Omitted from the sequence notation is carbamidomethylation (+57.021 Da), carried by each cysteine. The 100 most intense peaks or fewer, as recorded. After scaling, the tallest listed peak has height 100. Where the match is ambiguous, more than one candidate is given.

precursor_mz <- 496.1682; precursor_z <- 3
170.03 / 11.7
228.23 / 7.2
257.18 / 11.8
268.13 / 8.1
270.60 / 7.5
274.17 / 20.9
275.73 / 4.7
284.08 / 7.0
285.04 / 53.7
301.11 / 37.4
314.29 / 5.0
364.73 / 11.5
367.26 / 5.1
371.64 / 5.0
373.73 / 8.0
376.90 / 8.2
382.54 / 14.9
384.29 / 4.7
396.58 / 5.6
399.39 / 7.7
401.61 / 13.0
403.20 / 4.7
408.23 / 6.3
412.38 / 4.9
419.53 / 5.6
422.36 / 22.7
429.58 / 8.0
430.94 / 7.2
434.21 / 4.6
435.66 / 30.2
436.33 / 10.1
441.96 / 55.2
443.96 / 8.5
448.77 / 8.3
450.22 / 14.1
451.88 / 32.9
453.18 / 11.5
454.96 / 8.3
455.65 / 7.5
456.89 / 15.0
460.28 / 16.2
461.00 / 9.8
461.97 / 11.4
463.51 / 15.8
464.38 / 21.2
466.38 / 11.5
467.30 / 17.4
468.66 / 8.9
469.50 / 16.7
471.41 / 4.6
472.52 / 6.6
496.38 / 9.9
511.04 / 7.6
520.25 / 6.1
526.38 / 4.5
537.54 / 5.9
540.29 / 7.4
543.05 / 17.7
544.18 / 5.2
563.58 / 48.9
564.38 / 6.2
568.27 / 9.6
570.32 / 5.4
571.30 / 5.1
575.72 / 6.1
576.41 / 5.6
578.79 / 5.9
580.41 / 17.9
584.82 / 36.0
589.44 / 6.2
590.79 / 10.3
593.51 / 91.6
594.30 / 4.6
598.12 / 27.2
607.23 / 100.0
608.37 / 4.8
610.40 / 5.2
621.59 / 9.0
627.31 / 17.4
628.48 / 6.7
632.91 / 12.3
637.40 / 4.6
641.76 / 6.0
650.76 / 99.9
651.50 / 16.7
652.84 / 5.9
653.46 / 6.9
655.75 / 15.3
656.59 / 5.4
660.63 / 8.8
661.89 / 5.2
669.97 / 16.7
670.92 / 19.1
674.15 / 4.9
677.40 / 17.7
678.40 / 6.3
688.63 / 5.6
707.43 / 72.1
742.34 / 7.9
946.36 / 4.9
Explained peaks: y3 467.30, y4 627.31, y5 742.34, y5++ 371.64, y6++ 451.88, y7++ 520.25, y8++ 563.58, y9++ 607.23, y10++ 650.76, b2 274.17, b9++ 590.79, b10++ 670.92, y3-NH3 450.22, y4 isotope 628.48
Top candidate: WSSSHCDCCCK 99%
PTMs: only the fixed ones; Calculated mass: 1485.4894 Da; Explained intensity: 27%; Bonds covered: 10 of 10; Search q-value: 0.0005; Residues the ladder does not order: none

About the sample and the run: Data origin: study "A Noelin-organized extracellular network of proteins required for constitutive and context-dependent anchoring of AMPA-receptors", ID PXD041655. Species listed for the study: Mus musculus and Rattus norvegicus. Experimental condition: method: Orbitrap Elite, nanoLC-MS/MS, CID top-10, positive; genotype: wild type; treatment: affinity purification with anti-GluA1-4 antibody mix. Digestion enzyme: trypsin. Dissociation method: CID. Fragment m/z values are accurate only to about 0.5.